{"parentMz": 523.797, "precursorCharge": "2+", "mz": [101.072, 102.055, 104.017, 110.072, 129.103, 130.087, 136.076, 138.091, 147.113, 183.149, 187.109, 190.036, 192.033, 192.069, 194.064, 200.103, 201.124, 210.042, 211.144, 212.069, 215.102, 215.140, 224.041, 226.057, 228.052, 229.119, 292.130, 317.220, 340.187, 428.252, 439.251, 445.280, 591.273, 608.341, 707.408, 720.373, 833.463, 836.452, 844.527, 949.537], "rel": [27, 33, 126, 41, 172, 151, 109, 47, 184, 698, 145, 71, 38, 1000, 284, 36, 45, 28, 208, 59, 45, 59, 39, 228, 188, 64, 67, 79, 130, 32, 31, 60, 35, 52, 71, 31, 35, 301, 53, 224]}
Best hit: PLEVYQAVK
Match confidence: secure, 99%
Modifications: none
Elemental formula: C49H79N11O14
Calculated mass: 1045.5808 Da
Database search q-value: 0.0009
Precursor neutral mass: 1045.579 Da
Cleavage: one end was not made by the enzyme
Order not shown by the fragments: A7-V8
Fragment ions:
101.072  immonium Q
102.055  immonium E
129.103  y1-H2O
130.087  y1-NH3
136.076  immonium Y
147.113  y1
183.149  a2
200.103  internal-QA
201.124  internal-EV-CO
211.144  b2
229.119  internal-EV
292.130  internal-YQ
317.220  y3
340.187  b3
428.252  y4-NH3
439.251  b4
445.280  y4
608.341  y5
707.408  y6
836.452  y7
949.537  y8

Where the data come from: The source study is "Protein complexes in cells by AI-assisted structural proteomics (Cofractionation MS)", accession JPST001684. Source organism: Bacillus subtilis subsp. subtilis str. 168. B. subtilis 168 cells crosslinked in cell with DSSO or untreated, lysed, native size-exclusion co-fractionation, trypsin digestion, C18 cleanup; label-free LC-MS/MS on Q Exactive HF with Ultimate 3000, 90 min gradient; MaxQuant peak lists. Sample details: strain: 168. Proteins were cut into peptides with trypsin.